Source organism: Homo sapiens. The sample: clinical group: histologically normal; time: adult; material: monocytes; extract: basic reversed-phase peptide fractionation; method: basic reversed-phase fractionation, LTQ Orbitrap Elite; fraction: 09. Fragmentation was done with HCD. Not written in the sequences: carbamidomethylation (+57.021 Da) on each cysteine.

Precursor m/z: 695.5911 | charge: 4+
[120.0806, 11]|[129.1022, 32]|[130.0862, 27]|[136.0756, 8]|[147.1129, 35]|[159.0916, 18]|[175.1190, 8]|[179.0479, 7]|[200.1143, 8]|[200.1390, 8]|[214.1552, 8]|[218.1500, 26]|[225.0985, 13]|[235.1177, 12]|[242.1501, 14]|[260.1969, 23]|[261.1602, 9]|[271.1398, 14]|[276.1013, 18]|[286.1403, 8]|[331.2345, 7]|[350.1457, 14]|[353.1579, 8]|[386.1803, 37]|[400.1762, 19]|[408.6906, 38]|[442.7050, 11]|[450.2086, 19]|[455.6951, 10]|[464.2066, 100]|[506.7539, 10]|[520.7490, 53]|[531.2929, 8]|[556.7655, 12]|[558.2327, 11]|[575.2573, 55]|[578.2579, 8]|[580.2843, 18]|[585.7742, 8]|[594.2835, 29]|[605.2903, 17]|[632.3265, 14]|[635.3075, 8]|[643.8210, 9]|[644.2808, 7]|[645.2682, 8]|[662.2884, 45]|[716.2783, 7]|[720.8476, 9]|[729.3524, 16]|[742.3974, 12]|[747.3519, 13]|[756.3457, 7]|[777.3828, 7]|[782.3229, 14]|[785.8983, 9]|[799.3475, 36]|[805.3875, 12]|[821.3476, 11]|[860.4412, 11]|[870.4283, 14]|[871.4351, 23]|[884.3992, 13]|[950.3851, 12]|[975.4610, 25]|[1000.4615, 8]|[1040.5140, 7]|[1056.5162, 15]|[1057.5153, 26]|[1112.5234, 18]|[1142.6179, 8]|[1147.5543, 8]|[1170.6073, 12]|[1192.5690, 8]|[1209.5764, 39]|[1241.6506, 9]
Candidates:
1. [+43.0058]-RYPDSHQLFVGNLPHDIDENELK - almost certain, 99%
Modifications: carbamylation on the N-terminus
Chemical formula: C122H183N35O40
Explained intensity: 65%
Backbone bonds with an ion: 17 of 22
Protein: Ras GTPase-activating protein-binding protein 2 (G3BP2, Q9UN86)
Protein positions: 326-348
Taxon: Homo sapiens
Fragment matches:
464.2066 → b7²⁺
575.2573 → b4
520.7490 → b8²⁺
662.2884 → b5
1209.5764 → y10
799.3475 → b6
147.1129 → y1
129.1022 → y1-H2O
594.2835 → b9²⁺
130.0862 → y1-NH3
975.4610 → y8
260.1969 → y2
400.1762 → b6²⁺
1112.5234 → y9
605.2903 → y10²⁺
729.3524 → b12²⁺
350.1457 → internal PHD
632.3265 → y5
242.1501 → internal QL
782.3229 → b6-NH3
870.4283 → y15²⁺
271.1398 → internal VGN
747.3519 → y6
225.0985 → internal SH
556.7655 → y9²⁺
235.1177 → internal PH
120.0806 → F immonium
558.2327 → b4-NH3
860.4412 → y7
455.6951 → b7-NH3²⁺
785.8983 → b13²⁺
261.1602 → internal LF
643.8210 → b10²⁺
635.3075 → b10-NH3²⁺
200.1143 → b1
578.2579 → internal PHDID
136.0756 → Y immonium
353.1579 → internal SHQ
585.7742 → b9-NH3²⁺
645.2682 → b5-NH3
214.1552 → internal QL-CO
644.2808 → b5-H2O
777.3828 → b13-NH3²⁺